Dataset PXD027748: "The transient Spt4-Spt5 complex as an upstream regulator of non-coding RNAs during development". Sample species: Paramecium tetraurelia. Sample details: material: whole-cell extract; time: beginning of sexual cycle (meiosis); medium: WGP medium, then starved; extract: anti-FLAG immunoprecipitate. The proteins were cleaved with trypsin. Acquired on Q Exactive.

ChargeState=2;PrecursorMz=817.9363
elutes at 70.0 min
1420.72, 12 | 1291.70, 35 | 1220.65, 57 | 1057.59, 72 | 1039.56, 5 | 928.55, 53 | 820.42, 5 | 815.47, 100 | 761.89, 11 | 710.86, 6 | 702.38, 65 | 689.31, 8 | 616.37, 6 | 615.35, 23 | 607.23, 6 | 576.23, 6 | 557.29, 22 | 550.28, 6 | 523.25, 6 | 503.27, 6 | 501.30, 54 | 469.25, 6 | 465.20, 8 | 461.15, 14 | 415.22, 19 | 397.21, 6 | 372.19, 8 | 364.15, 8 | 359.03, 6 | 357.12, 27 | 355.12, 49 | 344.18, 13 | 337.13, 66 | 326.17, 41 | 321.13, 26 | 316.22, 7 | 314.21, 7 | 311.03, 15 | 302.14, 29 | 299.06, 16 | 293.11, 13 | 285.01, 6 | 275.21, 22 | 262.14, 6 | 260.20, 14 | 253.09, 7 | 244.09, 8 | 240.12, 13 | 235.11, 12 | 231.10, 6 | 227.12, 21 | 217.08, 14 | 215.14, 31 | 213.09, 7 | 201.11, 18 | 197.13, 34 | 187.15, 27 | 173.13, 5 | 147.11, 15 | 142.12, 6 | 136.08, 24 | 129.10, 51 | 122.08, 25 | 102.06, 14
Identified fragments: {"imm(E)": 102.06, "y(1)-H2O": 129.10, "imm(Y)": 136.08, "y(1)": 147.11, "a(2)": 187.15, "b(2)-H2O": 197.13, "TE-H2O internal": 213.09, "b(2)": 215.14, "TE internal": 231.10, "AY internal": 235.11, "y(2)": 275.21, "YE internal": 293.11, "TEA internal": 302.14, "ILS internal": 314.21, "b(3)-H2O": 326.17, "b(3)": 344.18, "EAY internal": 364.15, "b(4)-H2O": 397.21, "b(4)": 415.22, "TEAY internal": 465.20, "y(4)": 501.30, "y(5)": 615.35, "b(6)-H2O": 689.31, "y(6)": 702.38, "y(7)": 815.47, "b(7)": 820.42, "y(8)": 928.55, "y(9)": 1057.59, "y(10)": 1220.65, "y(11)": 1291.70, "y(12)": 1420.72}
Top hit: LTEAYEILSNPEKK
Assignment confidence: near certain, 99%
Theoretical neutral mass: 1633.8563 Da; Error: +1.1 ppm; Explained intensity: 65%; Bonds covered: 11 of 13; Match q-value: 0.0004